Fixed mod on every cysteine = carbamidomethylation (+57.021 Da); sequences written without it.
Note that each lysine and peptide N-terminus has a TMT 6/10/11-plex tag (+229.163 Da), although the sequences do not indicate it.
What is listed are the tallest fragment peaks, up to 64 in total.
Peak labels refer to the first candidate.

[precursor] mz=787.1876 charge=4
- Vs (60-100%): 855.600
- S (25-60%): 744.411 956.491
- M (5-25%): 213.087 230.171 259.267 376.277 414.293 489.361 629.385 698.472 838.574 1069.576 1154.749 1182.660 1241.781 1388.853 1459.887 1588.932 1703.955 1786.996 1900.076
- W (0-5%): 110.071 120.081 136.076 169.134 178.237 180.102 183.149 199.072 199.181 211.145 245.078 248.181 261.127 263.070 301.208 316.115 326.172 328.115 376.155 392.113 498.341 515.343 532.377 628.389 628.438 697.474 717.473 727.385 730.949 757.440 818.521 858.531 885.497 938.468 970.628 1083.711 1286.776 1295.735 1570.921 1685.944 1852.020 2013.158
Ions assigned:
mz,ion
120.081,F immonium
183.149,internal PL-CO
211.145,internal PL
213.087,internal DP
230.171,whole tag
245.078,internal DE
261.127,internal LM(ox)
263.070,internal M(ox)D
301.208,b1
316.115,internal DEA
326.172,internal PDI
328.115,internal DPD
376.155,internal LM(ox)D
376.277,y1
392.113,internal M(ox)DE
414.293,b2
515.343,b3
532.377,y2
628.438,y3-NH3
629.385,b4
727.385,b5-NH3
744.411,b5
838.574,y5-NH3
855.600,y5
956.491,b7
970.628,y6
1069.576,b8
1083.711,y7
1154.749,y8
1182.660,b9
1241.781,y9
1295.735,b10
1388.853,y10
1459.887,y11
1570.921,y12-H2O
1588.932,y12
1685.944,y13-H2O
1703.955,y13
1786.996,y14-CH4SO
1900.076,y15-CH4SO
2013.158,y16-CH4SO
Likeliest peptide: ALTNDPDILLM(ox)DEAFSALDPLIRK, 99%
Modified residues: oxidation on M11
Molecular formula: C135[13C]8H235N31[15N]2O43S
Monoisotopic mass: 3144.7146 Da
Precursor mass error: +2.1 ppm
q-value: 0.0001
Protein match: Glycine betaine transport ATP-binding protein OpuAA (opuAA, P46920)
Position in protein: 183-206
Precursor neutral mass: 3144.721 Da
Stretches of unproven order: P6-D7, P20-I22

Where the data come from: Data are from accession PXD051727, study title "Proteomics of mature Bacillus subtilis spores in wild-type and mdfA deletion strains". Sample: Bacillus subtilis PY79. Recorded for this sample: strain: PY79; material: mature spores; extract: high pH reversed-phase peptide fraction; fraction: 5. Cleaved with trypsin. Note that the instrument was Orbitrap Fusion.